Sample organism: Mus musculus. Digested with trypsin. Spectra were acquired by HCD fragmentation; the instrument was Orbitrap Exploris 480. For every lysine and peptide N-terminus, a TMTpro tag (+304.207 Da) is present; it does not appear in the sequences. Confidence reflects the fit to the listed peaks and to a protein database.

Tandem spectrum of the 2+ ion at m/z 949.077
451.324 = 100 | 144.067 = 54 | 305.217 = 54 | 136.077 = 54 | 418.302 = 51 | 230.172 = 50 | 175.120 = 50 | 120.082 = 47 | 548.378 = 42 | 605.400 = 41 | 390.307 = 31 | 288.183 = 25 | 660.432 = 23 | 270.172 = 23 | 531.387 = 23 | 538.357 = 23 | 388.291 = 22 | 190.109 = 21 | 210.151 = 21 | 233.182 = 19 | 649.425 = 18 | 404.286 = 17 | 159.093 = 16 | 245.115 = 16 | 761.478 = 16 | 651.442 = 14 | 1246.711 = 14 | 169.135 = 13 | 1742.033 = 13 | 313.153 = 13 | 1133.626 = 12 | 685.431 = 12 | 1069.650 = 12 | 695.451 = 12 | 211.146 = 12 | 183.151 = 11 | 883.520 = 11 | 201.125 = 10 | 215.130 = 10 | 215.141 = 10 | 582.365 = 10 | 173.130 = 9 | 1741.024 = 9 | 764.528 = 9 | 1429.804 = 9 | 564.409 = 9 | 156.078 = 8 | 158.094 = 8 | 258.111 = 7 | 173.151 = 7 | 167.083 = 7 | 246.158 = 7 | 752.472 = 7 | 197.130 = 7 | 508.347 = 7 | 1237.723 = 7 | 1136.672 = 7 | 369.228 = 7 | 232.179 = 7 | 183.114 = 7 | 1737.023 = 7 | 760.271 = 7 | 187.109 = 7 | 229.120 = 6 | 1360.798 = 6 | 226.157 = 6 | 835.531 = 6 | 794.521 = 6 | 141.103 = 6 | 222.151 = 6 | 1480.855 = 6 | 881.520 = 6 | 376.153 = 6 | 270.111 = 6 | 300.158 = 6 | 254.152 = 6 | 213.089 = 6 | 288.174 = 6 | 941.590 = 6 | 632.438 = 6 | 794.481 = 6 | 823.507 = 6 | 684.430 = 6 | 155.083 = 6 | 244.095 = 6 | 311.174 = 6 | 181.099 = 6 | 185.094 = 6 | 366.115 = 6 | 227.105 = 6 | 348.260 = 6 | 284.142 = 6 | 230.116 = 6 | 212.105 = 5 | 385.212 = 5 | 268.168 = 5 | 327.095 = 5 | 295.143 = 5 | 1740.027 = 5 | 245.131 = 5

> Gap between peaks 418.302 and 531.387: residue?
The gap amounts to 113.085; the matching residue is leucine or isoleucine (L/I) at residue mass 113.084.

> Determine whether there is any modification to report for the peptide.
No modifications to list.

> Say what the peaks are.
y1 +K (451.324) | y2 +S (538.357) | y3 +L (651.442) | y4 +L (764.528) | y7 +WGE (1136.672) | y8 +T (1237.723) | b1 +I (418.302) | b2 +L (531.387) | b3 +E (660.432) | b4 +T (761.478) | b7 +WGE (1133.626) | b8 +L (1246.711) | a1 (390.307) | a3 (632.438) | int GEL (300.158) | imm(W) (159.093) | tag ion (305.217)

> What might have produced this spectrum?
#1 ILETWGELLSK (confident, 99%)

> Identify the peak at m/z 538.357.
The peak at m/z 538.357 is assigned to y2, which represents the last 2 residues (SK), charge 1+.

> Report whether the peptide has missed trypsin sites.
None were missed.